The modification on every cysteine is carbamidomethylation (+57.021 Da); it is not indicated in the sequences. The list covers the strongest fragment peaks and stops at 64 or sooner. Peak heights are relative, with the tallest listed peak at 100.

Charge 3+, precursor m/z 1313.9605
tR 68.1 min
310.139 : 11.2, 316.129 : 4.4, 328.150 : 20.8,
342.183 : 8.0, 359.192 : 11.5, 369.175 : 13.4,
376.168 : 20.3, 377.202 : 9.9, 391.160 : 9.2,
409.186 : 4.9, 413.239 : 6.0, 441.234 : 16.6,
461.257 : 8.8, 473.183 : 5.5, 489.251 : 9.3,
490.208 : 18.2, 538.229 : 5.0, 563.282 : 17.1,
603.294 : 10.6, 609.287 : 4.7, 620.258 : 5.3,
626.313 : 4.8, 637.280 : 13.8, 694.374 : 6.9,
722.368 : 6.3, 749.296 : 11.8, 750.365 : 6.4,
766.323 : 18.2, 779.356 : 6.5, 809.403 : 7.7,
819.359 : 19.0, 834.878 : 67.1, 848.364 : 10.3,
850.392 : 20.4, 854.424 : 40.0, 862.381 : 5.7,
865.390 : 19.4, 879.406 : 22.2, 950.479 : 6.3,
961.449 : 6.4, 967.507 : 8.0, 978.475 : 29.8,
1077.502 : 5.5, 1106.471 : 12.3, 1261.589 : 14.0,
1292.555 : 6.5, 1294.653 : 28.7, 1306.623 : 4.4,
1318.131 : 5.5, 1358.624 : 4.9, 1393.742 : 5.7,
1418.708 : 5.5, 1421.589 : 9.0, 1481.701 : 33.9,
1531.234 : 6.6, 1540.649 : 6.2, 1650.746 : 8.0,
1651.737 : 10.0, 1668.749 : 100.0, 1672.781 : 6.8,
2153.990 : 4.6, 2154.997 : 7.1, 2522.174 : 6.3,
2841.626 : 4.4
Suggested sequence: IPMFNFEVPTELPGVDSGILDPRDTYADASEWETK
Posterior probability: 90%
Formula: C177H263N41O59S
Precursor mass error: +0.9 ppm
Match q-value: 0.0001
Taxon: Roseburia intestinalis
Order taken from the database: I1-M3, P9-E11, P13-D16, S17-D21, P22-D28, S30-E31, E33-K35
Annotated peaks: {"1668.749": "y14", "834.878": "y14^2+", "1481.701": "y27^2+", "978.475": "b8", "879.406": "b7", "328.150": "int(PTE)", "850.392": "y7", "376.168": "int(PMF)", "490.208": "int(PMFN)", "766.323": "int(PMFNFE)", "563.282": "y4", "441.234": "int(PTEL)", "1261.589": "y23^2+", "637.280": "int(PMFNF)", "369.175": "int(PGVD)", "359.192": "y3-H2O", "310.139": "int(PTE-H2O)", "603.294": "b5", "1651.737": "y14-NH3", "377.202": "y3", "489.251": "b4", "391.160": "int(NFE)", "461.257": "a4", "342.183": "b3", "1650.746": "y14-H2O", "2154.997": "y19 13C", "1531.234": "y28^2+", "779.356": "y6", "961.449": "b8-NH3", "750.365": "b6", "722.368": "a6", "2522.174": "y23", "950.479": "a8", "862.381": "b7-NH3", "1077.502": "y19^2+", "1318.131": "y24^2+", "1418.708": "b12", "538.229": "int(FNFE)", "409.186": "int(FNF)", "2153.990": "y19", "316.129": "int(EW)"}

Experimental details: This sample is of Roseburia intestinalis L1-82 origin. Experimental condition: strain: L1-82; genome: PRJNA30005; medium: YCFA with 0.5% glucose; time: mid-exponential phase. Enzyme: trypsin. The instrument was Q Exactive, and the fragmentation method was HCD.